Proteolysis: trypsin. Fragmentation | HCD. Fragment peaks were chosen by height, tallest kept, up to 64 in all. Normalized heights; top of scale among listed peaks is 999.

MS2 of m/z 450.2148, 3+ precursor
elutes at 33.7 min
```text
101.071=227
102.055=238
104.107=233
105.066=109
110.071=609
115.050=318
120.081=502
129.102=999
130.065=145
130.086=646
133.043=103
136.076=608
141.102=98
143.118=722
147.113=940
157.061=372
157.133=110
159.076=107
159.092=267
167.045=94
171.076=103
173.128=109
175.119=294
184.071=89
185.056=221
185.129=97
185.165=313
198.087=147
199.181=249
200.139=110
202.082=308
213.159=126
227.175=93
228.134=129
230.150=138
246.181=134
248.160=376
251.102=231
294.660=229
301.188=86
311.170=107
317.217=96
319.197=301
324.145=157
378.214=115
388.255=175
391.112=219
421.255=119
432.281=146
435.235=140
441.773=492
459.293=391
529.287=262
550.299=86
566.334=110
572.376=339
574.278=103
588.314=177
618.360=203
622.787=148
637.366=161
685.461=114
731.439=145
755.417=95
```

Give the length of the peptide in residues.
Residues: 11.

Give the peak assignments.
147.113 y(1), 248.160 y(2), 319.197 y(3), 432.281 y(4), 618.360 y(5), 755.417 y(6), 378.214 y(6) 2+, 435.235 y(7) 2+, 574.278 y(9) 2+, 202.082 b(2), 129.102 y(1)-H2O, 130.086 y(1)-NH3, 230.150 y(2)-H2O, 301.188 y(3)-H2O, 622.787 y(10)-NH3 2+, 184.071 b(2)-H2O, 185.056 b(2)-NH3, 110.071 imm. H, 136.076 imm. Y, 159.092 imm. W

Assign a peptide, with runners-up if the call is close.
SNDYNHWLATK
Probability: 99%

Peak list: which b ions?
b2.